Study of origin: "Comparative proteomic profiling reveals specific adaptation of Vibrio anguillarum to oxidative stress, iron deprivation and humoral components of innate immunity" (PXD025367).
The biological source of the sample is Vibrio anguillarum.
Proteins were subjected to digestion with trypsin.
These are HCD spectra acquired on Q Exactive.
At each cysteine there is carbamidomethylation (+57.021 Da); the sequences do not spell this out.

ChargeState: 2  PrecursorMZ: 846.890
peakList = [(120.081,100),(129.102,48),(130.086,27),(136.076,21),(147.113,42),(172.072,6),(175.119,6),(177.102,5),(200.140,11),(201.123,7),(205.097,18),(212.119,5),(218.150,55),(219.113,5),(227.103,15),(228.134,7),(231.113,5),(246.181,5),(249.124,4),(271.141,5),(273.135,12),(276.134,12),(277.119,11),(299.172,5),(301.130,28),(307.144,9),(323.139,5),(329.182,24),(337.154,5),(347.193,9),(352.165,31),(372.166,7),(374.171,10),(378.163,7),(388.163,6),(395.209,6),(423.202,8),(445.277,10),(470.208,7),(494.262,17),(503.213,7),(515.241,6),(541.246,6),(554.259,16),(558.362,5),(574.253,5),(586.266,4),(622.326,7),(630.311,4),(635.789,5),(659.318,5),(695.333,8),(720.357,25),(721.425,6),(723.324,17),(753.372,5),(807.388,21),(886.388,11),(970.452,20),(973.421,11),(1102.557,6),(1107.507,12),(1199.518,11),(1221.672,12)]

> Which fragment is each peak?
147.113 = y1 +K, 218.150 = y2 +A, 347.193 = y3 +E, 494.262 = y4 +F, 720.357 = y6 +PE, 807.388 = y7 +S, 970.452 = y8 +Y, 1107.507 = y9 +H, 554.259 = y9(2+), 635.789 = y10(2+) +Y, 205.097 = b2 +FG, 352.165 = b3 +F, 423.202 = b4 +A, 586.266 = b5 +Y, 723.324 = b6 +H, 886.388 = b7 +Y, 973.421 = b8 +S, 1199.518 = b10 +PE, 129.102 = y1-18, 130.086 = y1-17, 200.140 = y2-18, 201.123 = y2-17, 329.182 = y3-18, 177.102 = a2, 395.209 = a4, 695.333 = a6, 219.113 = int. FA, 227.103 = int. PE, 249.124 = int. EF-28, 273.135 = int. YH-28, 276.134 = int. GFA, 277.119 = int. EF, 301.130 = int. YH, 372.166 = int. AYH, 374.171 = int. PEF, 388.163 = int. HYS, 503.213 = int. PEFE, 574.253 = int. PEFEA, 120.081 = Imm-F, 136.076 = Imm-Y

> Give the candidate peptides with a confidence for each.
FGFAYHYSPEFEAK
P(correct): 0.99
Other contenders: none close

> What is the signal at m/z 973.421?
Ion b8 is the peak at m/z 973.421: the first 8 residues (FGFAYHYS), charge 1+.

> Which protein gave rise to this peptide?
Transporter (EAY07_00235, A0AAW4AYE4), residues 242 to 255 (other genes whose proteins hold it: 1).

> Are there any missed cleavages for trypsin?
Count: 0.

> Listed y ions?
y1, y2, y3, y4, y6, y7, y8, y9 and y10.